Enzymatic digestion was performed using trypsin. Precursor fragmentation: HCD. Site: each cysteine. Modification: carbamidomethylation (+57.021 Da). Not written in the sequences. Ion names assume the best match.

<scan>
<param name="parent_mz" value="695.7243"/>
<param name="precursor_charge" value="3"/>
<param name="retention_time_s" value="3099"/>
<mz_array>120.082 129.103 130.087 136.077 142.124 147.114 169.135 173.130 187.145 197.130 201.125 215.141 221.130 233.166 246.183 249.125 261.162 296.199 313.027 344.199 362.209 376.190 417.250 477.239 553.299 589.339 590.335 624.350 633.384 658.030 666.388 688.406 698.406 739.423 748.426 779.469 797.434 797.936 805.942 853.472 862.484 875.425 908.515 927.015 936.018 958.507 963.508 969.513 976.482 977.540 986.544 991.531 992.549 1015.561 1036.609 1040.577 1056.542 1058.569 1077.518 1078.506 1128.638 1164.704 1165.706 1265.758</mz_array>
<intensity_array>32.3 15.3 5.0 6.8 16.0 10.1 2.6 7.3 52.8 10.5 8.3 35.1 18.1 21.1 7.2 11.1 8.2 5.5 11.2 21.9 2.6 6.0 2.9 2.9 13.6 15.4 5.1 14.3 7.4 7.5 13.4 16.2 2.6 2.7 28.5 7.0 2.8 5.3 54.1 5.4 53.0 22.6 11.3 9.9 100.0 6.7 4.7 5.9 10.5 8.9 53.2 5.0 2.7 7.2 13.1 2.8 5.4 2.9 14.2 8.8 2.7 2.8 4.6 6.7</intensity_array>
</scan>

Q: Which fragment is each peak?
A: immonium F at 120.082, y1-H2O at 129.103, y1-NH3 at 130.087, immonium Y at 136.077, y1 at 147.114, a2 at 187.145, b2-H2O at 197.130, b2 at 215.141, int(TF-CO) at 221.130, int(FI-CO) at 233.166, y2 at 246.183, int(TF) at 249.125, int(FI) at 261.162, b3-H2O at 344.199, b3 at 362.209, int(FID) at 376.190, int(TFID) at 477.239, y5 at 553.299, y16³⁺ at 624.350, y11²⁺ at 633.384, y17³⁺ at 658.030, y6 at 666.388, y13-H2O²⁺ at 739.423, y13²⁺ at 748.426, y7 at 779.469, y14-NH3²⁺ at 797.434, y14-NH3²⁺ 13C at 797.936, y14²⁺ at 805.942, y15-H2O²⁺ at 853.472, y15²⁺ at 862.484, y8 at 908.515, y16-H2O²⁺ at 927.015, y16²⁺ at 936.018, y17-H2O²⁺ at 977.540, y17²⁺ at 986.544, y9 at 1036.609, y10 at 1164.704, y11 at 1265.758

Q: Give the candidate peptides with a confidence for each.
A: ITFIDTETKKELLGSYVK [0.99]